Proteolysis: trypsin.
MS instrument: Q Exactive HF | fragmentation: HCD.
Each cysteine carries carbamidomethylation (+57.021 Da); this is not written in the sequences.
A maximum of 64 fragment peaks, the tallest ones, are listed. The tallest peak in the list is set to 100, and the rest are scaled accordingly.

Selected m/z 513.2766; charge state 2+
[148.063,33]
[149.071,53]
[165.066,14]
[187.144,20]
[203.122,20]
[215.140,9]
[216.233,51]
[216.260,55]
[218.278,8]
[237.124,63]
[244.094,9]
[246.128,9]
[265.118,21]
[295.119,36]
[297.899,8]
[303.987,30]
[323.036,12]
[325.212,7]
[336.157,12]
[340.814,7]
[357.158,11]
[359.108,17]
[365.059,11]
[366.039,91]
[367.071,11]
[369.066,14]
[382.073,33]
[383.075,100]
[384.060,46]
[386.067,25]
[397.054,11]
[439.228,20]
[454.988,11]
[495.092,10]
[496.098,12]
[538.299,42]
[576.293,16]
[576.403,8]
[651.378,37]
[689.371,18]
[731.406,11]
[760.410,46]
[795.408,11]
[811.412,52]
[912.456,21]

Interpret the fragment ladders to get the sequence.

The precursor sits at m/z 513.2766 with charge 2+, so the neutral mass is 1024.539 Da.

y series | from C-terminus | start H2O + H+ (19.018):
y 439.228: +420.210 = a gap (residues unknown)
y 538.299: +99.071 = V
y 651.378: +113.079 = L/I
y 811.412: +160.034 = C(+57.02)
y 912.456: +101.044 = T
The whole peptide (MH+) lies 113.09 above the last y ion, matching L/I

What the steps support is LTCLV{420.210}; they leave the rest open. Read L as L or I.

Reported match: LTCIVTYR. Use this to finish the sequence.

420.210 = TYR (calculated 420.212)
Total: 1024.538 Da calculated, 1024.539 Da from the precursor.

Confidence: confident
Explained peaks:
mz,ion
439.228,y3
538.299,y4
651.378,y5
811.412,y6
912.456,y7
215.140,b2
357.158,b3-H2O
187.144,a2